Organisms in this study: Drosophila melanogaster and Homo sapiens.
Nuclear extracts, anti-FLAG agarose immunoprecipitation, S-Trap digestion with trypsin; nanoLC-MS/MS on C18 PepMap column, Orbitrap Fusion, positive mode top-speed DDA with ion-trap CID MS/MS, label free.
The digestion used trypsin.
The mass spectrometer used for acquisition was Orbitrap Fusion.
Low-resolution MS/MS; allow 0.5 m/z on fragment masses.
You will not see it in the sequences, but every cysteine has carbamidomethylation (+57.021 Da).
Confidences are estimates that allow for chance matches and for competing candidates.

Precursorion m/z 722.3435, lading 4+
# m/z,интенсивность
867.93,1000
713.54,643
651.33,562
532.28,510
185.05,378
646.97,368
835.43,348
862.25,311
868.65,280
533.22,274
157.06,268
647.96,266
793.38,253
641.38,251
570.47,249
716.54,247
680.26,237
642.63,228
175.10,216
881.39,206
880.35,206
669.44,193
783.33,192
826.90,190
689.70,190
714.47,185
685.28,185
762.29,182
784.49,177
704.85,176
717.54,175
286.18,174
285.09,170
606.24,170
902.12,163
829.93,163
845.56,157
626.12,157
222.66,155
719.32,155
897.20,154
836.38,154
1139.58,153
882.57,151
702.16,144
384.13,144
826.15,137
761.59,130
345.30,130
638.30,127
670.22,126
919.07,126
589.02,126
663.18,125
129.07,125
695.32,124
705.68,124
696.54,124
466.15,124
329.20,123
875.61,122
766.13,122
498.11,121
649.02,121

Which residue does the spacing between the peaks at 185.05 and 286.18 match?
A gap of 101.13 fits threonine (T), residue mass 101.05.

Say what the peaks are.
ion	m/z
y1	175.10
y4	532.28
y5	669.44
y6	783.33
y10	1139.58
y10 2+	570.47
y12 2+	641.38
y14 2+	713.54
y15 2+	793.38
y24 3+	835.43
y25 3+	867.93
b2	185.05
b3	286.18
a2 or y1-H2O	157.06
y5-H2O or b13 2+	651.33

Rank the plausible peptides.
SPTPPVAHQGSNQCGSAAGANNNHPLFR (0.99)

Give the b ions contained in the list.
b2 and b3.

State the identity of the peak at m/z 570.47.
m/z 570.47 is labelled y10 2+, which refers to the last 10 residues (GANNNHPLFR), charge 2+.

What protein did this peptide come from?
Protein apterous (ap, P29673, Drosophila melanogaster), residues 28 to 55.

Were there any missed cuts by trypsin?
It has none.